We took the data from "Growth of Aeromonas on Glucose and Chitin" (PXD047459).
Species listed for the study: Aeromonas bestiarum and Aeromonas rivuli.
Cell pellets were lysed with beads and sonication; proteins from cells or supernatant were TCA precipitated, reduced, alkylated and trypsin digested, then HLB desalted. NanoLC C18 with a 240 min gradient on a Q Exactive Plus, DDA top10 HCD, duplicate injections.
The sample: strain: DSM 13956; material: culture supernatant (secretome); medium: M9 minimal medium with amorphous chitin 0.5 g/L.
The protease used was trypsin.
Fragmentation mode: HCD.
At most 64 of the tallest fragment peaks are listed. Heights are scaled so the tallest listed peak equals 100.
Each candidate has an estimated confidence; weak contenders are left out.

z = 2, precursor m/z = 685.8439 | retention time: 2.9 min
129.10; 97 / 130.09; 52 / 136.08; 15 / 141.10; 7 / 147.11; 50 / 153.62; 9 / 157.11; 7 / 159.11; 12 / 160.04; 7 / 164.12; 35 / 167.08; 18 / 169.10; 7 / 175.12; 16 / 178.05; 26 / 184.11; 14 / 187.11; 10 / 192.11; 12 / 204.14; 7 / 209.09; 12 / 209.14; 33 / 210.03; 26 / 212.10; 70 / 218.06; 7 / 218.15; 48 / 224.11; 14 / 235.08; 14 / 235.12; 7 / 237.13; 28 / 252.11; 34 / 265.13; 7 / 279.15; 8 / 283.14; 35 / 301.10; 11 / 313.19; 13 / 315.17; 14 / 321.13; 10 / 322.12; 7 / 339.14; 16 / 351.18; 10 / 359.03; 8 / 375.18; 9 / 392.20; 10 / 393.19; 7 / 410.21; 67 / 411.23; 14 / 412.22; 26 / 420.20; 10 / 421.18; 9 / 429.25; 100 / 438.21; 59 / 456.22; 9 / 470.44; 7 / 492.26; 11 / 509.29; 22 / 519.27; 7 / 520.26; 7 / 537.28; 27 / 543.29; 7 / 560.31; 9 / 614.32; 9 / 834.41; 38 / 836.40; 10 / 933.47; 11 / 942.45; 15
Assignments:
ion	m/z
y(1)	147.11
y(2)	218.15
y(4)	429.25
y(5)	543.29
y(6)	614.32
y(8)	834.41
y(9)	933.47
b(2)	187.11
b(4)	438.21
b(5)	537.28
b(9)	942.45
y(1)-H2O	129.10
y(1)-NH3	130.09
y(3)-NH3	315.17
y(4)-NH3	412.22
b(2)-H2O	169.10
b(3)-H2O	283.14
b(4)-H2O	420.20
b(4)-NH3	421.18
b(5)-H2O	519.27
a(2)	159.11
a(4)	410.21
a(5)	509.29
int. NP-CO	184.11
int. HV-CO	209.14
int. NP	212.10
int. NH-CO	224.11
int. HV	237.13
int. NH	252.11
int. SNH-H2O	321.13
int. SNH	339.14
int. NHV	351.18
Imm-Y	136.08
Putative peptide: VSNHVGYANPNAK (0.99)
Elemental formula: C59H91N19O19 | Theoretical neutral mass: 1369.6739 Da | Explained intensity: 73% | Bond coverage: 8 of 12 | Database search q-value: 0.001 | Neutral mass: 1369.673 Da | Order not shown by the fragments: V1-S2, N3-H4, G6-Y7, P10-N11